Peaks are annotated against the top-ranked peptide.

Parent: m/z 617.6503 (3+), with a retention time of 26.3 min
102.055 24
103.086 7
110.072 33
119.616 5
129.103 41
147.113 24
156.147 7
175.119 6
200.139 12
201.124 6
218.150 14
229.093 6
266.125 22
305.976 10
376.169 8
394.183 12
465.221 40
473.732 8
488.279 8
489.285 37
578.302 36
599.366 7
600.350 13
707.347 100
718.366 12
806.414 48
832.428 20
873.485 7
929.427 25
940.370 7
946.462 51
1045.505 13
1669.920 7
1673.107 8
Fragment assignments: b(6) at 707.347; y(8) at 946.462; b(7) at 806.414; y(1)-H2O at 129.103; b(4) at 465.221; b(5) at 578.302; imm H at 110.072; y(8)-NH3 at 929.427; y(1) at 147.113; imm E at 102.055; b(2) at 266.125; y(2) at 218.150; b(3) at 394.183; y(6) at 718.366; y(2)-H2O at 200.139; y(8)++ at 473.732; b(3)-H2O at 376.169; y(2)-NH3 at 201.124; int(NN) at 229.093
Peptide candidates:
  HQQALEVVNNNEEKAK - very strong, 99%
Precursor mass error: +0.4 ppm; Share of listed intensity explained: 76%; Source protein: Secernin-3 (SCRN3, Q0VDG4); Taxon: Homo sapiens

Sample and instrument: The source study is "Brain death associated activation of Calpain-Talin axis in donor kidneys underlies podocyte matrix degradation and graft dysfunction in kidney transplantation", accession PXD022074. The material is from Homo sapiens. Recorded for this sample: run type: fraction series; material: kidney cortex biopsy, pooled; fraction: gel slice 14. Cleaved with trypsin. Instrument of acquisition: Q Exactive HF.